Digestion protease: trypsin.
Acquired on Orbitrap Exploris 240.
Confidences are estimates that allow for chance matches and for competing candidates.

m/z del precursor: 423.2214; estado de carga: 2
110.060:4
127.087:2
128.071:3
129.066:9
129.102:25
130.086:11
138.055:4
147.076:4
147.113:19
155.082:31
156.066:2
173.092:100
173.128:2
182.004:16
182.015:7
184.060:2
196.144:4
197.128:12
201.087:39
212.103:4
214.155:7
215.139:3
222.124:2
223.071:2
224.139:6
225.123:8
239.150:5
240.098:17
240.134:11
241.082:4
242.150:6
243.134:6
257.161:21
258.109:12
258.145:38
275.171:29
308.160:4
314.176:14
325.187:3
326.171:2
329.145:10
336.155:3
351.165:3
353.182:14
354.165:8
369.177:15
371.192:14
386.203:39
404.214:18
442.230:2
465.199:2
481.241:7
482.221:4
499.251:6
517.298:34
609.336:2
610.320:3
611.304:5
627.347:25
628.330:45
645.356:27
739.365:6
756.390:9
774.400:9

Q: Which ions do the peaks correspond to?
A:
ion	m/z
y(1)	147.11
y(2)	275.17
y(3)	404.21
y(4)	517.30
y(5)	645.36
y(6)	774.40
b(2)	201.09
b(3)	329.15
b(4)	442.23
y(1)-H2O	129.10
y(1)-NH3	130.09
y(2)-H2O	257.16
y(2)-NH3	258.15
y(3)-H2O	386.20
y(5)-H2O	627.35
y(5)-NH3	628.33
y(5)-H2O++	314.18
y(6)-H2O	756.39
a(2)	173.09
int(QL-CO)	214.16
int(LE-CO)	215.14
int(LE-H2O)	225.12
int(EQ-H2O)	240.10
int(QL)	242.15
int(LE)	243.13
int(EQ)	258.11
int(EQL-H2O)	353.18
int(EQL)	371.19
int(QLEQ)	499.25

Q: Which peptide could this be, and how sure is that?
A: AEQLEQK, probability 0.99

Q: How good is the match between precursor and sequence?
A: The calculated value is m/z 423.2218, and the resulting error is -0.9 ppm.

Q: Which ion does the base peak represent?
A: m/z 173.092 corresponds to a(2), i.e. the first 2 residues (AE), charge 1+, minus CO.

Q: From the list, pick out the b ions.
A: b2, b3 and b4.

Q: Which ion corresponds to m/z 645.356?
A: The signal at m/z 645.356 is annotated y(5): the last 5 residues (QLEQK), charge 1+.